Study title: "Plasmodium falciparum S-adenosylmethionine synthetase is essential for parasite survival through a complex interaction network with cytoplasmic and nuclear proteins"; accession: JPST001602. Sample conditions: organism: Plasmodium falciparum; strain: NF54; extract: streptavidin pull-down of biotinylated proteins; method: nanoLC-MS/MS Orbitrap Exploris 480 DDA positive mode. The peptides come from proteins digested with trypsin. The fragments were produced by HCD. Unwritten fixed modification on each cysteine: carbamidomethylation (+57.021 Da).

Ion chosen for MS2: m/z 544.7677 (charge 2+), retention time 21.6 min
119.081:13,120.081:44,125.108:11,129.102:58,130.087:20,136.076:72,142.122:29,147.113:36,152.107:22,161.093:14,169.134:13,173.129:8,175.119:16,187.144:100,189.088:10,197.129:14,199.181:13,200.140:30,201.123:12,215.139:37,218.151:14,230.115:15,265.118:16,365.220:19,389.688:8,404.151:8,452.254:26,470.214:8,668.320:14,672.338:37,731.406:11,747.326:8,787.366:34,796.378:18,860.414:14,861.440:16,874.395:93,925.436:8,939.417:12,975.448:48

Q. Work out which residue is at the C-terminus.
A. Lysine, i.e. K.

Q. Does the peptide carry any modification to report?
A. Nope.

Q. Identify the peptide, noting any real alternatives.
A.
#1 LTSDGYSFAK [0.99]

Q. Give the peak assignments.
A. a2 at 187.14, y8 at 874.40, imm. Y at 136.08, y1-H2O at 129.10, y9 at 975.45, imm. F at 120.08, b2 at 215.14, y6 at 672.34, y1 at 147.11, y7 at 787.37, y2-H2O at 200.14, y4 at 452.25, y1-NH3 at 130.09, y3 at 365.22, int. TS-CO at 161.09, y2 at 218.15, b2-H2O at 197.13, y2-NH3 at 201.12, int. TS at 189.09

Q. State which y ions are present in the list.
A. y1, y2, y3, y4, y6, y7, y8 and y9.

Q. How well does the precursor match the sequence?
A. Error in ppm: +2.1 (calculated m/z 544.7666).